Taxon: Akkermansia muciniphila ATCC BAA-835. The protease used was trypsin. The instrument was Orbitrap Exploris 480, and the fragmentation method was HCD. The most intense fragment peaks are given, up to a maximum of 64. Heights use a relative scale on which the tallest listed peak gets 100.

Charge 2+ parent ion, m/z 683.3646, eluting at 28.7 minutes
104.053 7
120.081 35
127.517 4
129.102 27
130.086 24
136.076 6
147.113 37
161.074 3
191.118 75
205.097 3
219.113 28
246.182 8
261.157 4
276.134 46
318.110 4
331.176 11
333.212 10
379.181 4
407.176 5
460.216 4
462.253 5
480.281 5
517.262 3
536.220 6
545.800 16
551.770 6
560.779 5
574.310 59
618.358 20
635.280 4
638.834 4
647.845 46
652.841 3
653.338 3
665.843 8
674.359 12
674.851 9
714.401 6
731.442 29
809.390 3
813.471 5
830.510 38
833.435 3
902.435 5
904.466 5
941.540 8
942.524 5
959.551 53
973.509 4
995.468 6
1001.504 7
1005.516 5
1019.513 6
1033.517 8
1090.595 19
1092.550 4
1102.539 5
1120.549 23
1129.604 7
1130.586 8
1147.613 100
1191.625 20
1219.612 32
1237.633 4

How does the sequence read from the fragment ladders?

Neutral mass 1364.715 Da (precursor m/z 683.3646, 2+).

y fragments, read from the C-terminus, starting with one water and one proton (19.018):
y1 147.113: +128.095 = K
y2 246.182: +99.069 = V
y3 333.212: +87.030 = S
y4 462.253: +129.041 = E
y5 618.358: +156.105 = R
y6 731.442: +113.084 = L/I
y7 830.510: +99.068 = V
y8 959.551: +129.041 = E
y9 1090.595: +131.044 = M
y10 1147.613: +57.018 = G
Interval from the last y ion to the full peptide (MH+): 218.11 = a gap, perhaps A + F

b series (read from the N-terminus; start 1.007, a proton):
b2 219.113: +218.106 = a gap, perhaps A + F
b3 276.134: +57.021 = G
b4 407.176: +131.042 = M
b5 536.220: +129.044 = E
b6 635.280: +99.060 = V
b8 904.466: +269.186 = a gap, perhaps L/I + R
b9 1033.517: +129.051 = E
b10 1120.549: +87.032 = S
b11 1219.612: +99.063 = V
MH+ minus water minus the last b ion: 128.10 = K

The steps fix [gap 218.106]GMEVLRESVK, where a mass stands for residues that they leave open. L = Leu or Ile.

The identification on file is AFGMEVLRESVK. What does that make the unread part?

Gap 218.106 -> AF (218.106)
Its calculated mass is 1364.712 Da, and the precursor gives 1364.715.

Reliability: firm, 99%
Peaks accounted for:
104.053  imm(M)
120.081  imm(F)
129.102  y_1-H2O
130.086  y_1-NH3
147.113  y_1
191.118  a_2
205.097  internal-FG
219.113  b_2
246.182  y_2
276.134  b_3
318.110  internal-GME
333.212  y_3
379.181  a_4
407.176  b_4
462.253  y_4
480.281  y_8²⁺
517.262  b_9²⁺
536.220  b_5
545.800  y_9²⁺
551.770  b_10-H2O²⁺
560.779  b_10²⁺
574.310  y_10²⁺
618.358  y_5
635.280  b_6
638.834  y_11-H2O²⁺
647.845  y_11²⁺
674.359  prec-H2O²⁺
674.851  prec-NH3²⁺
731.442  y_6
813.471  y_7-NH3
830.510  y_7
904.466  b_8
941.540  y_8-H2O
942.524  y_8-NH3
959.551  y_8
1005.516  a_9
1033.517  b_9
1090.595  y_9
1092.550  a_10
1102.539  b_10-H2O
1120.549  b_10
1129.604  y_10-H2O
1130.586  y_10-NH3
1147.613  y_10
1191.625  a_11
1219.612  b_11